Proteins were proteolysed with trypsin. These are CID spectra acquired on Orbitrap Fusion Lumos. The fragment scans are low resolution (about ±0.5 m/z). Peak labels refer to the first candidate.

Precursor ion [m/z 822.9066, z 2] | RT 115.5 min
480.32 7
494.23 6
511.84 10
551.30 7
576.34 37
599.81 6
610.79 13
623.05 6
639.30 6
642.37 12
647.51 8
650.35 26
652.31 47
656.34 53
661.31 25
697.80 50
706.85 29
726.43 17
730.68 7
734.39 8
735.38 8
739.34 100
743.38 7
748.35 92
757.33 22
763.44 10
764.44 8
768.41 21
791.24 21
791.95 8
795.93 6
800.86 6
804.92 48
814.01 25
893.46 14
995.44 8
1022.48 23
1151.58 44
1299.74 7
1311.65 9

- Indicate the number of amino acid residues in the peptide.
  A total of 12 residues.

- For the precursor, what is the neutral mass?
  Evaluating 2 × (m/z − 1.00728) gives 1643.799 Da.

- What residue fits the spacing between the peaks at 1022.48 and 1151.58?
  The two peaks differ by 129.10; this matches glutamate (E), residue mass 129.04.

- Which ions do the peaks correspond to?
  480.32  b2
494.23  y4
511.84  b7^2
551.30  b3
576.34  b8^2
650.35  b4
656.34  b9^2
706.85  b10^2
757.33  b11^2
764.44  b5
814.01  p-18^2
893.46  b6
995.44  y8
1022.48  b7
1151.58  b8
1311.65  b9

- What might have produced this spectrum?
  1. (+229.16)-LHAVNEEEC(+57.02)TTL, 99%